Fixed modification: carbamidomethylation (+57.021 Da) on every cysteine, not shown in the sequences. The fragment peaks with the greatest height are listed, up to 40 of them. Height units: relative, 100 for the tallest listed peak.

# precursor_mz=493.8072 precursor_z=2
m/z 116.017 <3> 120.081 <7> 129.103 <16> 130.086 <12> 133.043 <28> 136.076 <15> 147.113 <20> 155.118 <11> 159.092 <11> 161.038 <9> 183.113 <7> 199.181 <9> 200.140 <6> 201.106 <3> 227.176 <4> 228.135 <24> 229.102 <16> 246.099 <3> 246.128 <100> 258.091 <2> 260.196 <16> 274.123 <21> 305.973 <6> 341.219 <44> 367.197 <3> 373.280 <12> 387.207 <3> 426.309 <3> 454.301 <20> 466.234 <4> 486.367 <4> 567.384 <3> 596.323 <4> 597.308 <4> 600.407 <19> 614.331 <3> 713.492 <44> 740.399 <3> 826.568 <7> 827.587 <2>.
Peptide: CLINILLK (99%)
Chemical formula: C45H83N11O11S; Calculated mass: 985.5994 Da; Precursor mass error: +0.4 ppm; Intensity explained: 79%; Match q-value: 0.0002; Protein match: Uncharacterized protein (CD630_27520, Q183I7); Protein positions: 133-140; Protein's organism: Clostridioides difficile; Residues the ladder does not order: none
Explained peaks: {"y1 +K": 147.113, "y2 +L": 260.196, "y3 +L": 373.280, "y4 +I": 486.367, "y5 +N": 600.407, "y6 +I": 713.492, "y7 +L": 826.568, "b2 +CL": 274.123, "b3 +I": 387.207, "b5 +NI": 614.331, "y1-H2O": 129.103, "y1-NH3": 130.086, "b5-H2O": 596.323, "b5-NH3": 597.308, "a1": 133.043, "a2": 246.128, "int LI-CO": 199.181, "int IN-CO": 200.140, "int LI": 227.176, "int IN": 228.135, "int LIN": 341.219, "int LINI": 454.301}

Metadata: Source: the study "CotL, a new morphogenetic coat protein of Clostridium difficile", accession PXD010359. This one is from Clostridioides difficile 630. Digestion was done with trypsin. For these measurements the instrument was Q Exactive HF and fragmentation was done by HCD.